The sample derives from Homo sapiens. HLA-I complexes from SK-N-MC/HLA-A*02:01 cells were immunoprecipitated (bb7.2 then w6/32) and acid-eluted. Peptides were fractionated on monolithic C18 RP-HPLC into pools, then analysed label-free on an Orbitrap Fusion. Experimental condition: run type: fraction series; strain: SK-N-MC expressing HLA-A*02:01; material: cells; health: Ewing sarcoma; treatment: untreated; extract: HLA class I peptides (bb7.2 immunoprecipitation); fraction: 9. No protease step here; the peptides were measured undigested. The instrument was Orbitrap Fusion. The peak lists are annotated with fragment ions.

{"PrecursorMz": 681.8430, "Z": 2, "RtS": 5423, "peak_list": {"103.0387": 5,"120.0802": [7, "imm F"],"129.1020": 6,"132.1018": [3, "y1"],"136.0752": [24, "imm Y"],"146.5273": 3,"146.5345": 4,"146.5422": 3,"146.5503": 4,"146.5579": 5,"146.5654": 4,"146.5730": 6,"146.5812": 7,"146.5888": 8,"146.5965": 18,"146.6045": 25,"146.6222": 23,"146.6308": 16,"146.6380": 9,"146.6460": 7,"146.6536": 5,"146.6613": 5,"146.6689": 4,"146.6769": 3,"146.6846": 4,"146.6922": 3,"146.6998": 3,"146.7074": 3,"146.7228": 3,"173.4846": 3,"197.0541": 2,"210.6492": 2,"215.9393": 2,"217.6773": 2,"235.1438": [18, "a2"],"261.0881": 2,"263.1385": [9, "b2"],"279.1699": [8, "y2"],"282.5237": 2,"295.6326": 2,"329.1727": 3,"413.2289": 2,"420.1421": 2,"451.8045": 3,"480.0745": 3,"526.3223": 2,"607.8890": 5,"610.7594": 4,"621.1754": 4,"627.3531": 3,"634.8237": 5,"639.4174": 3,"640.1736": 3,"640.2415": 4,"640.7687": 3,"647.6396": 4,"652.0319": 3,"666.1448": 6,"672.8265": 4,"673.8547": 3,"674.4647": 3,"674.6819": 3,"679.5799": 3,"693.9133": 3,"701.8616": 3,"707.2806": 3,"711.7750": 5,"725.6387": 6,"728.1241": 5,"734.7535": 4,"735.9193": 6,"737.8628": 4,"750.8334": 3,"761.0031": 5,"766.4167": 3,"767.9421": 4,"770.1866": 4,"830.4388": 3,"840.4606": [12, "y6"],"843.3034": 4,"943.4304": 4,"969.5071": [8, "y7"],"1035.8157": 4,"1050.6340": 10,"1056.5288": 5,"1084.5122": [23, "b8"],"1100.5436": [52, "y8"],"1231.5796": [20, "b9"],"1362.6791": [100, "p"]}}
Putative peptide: YVMEYRELFL 0.98
Formula: C65H95N13O17S
Matched intensity: 43%
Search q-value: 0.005
Species: Homo sapiens
Neutral mass: 1361.671 Da